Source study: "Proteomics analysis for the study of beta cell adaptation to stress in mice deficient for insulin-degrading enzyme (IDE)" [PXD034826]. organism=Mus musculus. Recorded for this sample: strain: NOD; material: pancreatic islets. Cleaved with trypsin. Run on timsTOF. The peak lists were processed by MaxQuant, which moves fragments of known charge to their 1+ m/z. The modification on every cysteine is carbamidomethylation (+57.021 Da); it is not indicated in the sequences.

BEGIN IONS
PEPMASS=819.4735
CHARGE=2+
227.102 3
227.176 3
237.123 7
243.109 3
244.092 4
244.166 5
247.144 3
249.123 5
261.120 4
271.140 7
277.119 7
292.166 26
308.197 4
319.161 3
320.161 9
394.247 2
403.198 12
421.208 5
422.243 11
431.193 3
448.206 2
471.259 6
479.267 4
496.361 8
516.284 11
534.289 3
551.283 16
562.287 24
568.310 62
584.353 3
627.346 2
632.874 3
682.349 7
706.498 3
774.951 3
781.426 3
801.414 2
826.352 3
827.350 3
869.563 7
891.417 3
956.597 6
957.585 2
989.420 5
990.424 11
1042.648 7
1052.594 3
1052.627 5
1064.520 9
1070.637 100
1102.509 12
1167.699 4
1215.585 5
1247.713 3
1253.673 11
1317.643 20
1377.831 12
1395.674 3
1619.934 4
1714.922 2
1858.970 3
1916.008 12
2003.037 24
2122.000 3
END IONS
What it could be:
* ILIRPLYSNPPLNGA (confidence 0.99)
Bond coverage: 10 of 14
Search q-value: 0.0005
Taxon: Mus musculus
Observed mass: 1636.932 Da
Interpreted peaks:
b9 1070.637
y6 568.310
y6-NH3 551.283
b12 1377.831
NPPL internal 422.243
b4 496.361
a9 1042.648
y7 682.349
b7 869.563
y5 471.259
b8 956.597
b9-H2O 1052.627
y3 261.120
PPL internal 308.197
y3-NH3 244.092
b10 1167.699
b10^2 584.353
b2 227.176
b6 706.498
b11^2 632.874
b11-NH3 1247.713
y3-H2O 243.109
b14^2 774.951